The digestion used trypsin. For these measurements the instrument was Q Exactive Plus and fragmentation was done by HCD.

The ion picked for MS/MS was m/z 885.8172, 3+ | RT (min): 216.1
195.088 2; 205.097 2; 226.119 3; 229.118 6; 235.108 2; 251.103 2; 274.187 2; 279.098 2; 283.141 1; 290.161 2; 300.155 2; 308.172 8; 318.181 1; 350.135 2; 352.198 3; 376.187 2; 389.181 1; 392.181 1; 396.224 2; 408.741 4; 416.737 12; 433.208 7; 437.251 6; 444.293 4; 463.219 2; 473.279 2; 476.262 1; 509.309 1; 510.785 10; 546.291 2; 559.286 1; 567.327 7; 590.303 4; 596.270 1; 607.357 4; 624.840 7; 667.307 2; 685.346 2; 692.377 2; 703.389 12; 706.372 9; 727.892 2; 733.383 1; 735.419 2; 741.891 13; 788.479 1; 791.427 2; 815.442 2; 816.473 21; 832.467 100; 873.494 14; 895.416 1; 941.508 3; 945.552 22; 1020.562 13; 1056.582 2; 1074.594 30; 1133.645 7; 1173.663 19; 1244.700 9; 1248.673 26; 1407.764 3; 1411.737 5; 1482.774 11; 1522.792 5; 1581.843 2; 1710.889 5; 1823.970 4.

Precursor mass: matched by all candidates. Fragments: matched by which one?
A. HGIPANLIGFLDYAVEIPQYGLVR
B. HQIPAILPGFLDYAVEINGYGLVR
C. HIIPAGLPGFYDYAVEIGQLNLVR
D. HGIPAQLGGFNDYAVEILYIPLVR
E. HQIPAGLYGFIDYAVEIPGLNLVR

Candidate A.

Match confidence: very strong
Fragment assignments: 195.09 b(2), 205.10 int(GF), 226.12 int(PQ), 229.12 int(LD), 235.11 int(YA), 251.10 int(DY-28), 274.19 y(2), 279.10 int(DY), 283.14 int(PAN), 290.16 b(3)-18, 300.16 int(AVE), 308.17 b(3), 318.18 int(IGF), 350.14 int(DYA), 352.20 b(7)^2+, 376.19 int(FLD), 389.18 int(PQY), 392.18 int(LDY), 396.22 int(IPAN), 408.74 b(8)^2+, 416.74 y(7)^2+, 433.21 int(GFLD), 437.25 b(9)^2+, 444.29 y(4), 463.22 int(LDYA), 473.28 y(8)^2+, 476.26 b(5), 509.31 int(PANLI), 510.79 b(10)^2+, 559.29 int(PQYGL), 567.33 b(11)^2+, 590.30 b(6), 607.36 y(5), 624.84 b(12)^2+, 703.39 b(7), 706.37 b(13)^2+, 733.38 b(14)-17^2+, 735.42 y(6), 741.89 b(14)^2+, 788.48 a(8), 791.43 b(15)^2+, 815.44 y(7)-17, 816.47 b(8), 832.47 y(7), 873.49 b(9), 945.55 y(8), 1020.56 b(10), 1056.58 y(9)-18, 1074.59 y(9), 1133.65 b(11), 1173.66 y(10), 1244.70 y(11), 1248.67 b(12), 1407.76 y(12), 1411.74 b(13), 1482.77 b(14), 1522.79 y(13), 1581.84 b(15), 1710.89 b(16), 1823.97 b(17)